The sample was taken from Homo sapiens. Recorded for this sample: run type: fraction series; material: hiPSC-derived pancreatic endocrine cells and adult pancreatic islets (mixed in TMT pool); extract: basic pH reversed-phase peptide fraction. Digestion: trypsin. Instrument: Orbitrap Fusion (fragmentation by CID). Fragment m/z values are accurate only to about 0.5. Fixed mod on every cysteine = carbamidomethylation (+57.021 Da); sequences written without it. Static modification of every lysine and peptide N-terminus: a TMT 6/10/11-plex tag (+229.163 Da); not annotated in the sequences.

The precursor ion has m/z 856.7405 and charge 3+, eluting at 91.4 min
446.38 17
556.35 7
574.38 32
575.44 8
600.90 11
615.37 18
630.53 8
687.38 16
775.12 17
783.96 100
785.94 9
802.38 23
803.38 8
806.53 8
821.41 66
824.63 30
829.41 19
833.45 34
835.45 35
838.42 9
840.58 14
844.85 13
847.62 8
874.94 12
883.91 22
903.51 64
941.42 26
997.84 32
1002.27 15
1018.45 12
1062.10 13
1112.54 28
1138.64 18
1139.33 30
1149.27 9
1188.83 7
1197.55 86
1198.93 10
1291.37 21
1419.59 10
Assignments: 446.38 (y4), 556.35 (y5-H2O), 574.38 (y5), 615.37 (b4), 630.53 (y11-H2O++), 687.38 (y6), 783.96 (b11++), 802.38 (y7), 803.38 (y7 13C), 824.63 (b12-H2O++ or y14-H2O++), 833.45 (y14++ or b12++), 874.94 (b13-H2O++), 883.91 (b13++), 903.51 (y8), 941.42 (b14++), 997.84 (b15++), 1018.45 (b7), 1062.10 (b16++), 1112.54 (b17++), 1188.83 (b19-H2O++), 1197.55 (b19++), 1291.37 (b9), 1419.59 (b10)
Likeliest peptide: NGDVCQDCIQM[Oxidation]VTDIQTAVR (confident, 99%)
Mods: oxidation on M11; Formula: C100[13C]4H175N30[15N]O38S3; Calculated monoisotopic mass: 2567.1981 Da; Mass error: +0.6 ppm; From protein: Prosaposin (PSAP, P07602); Residues: 194-213; Species: Homo sapiens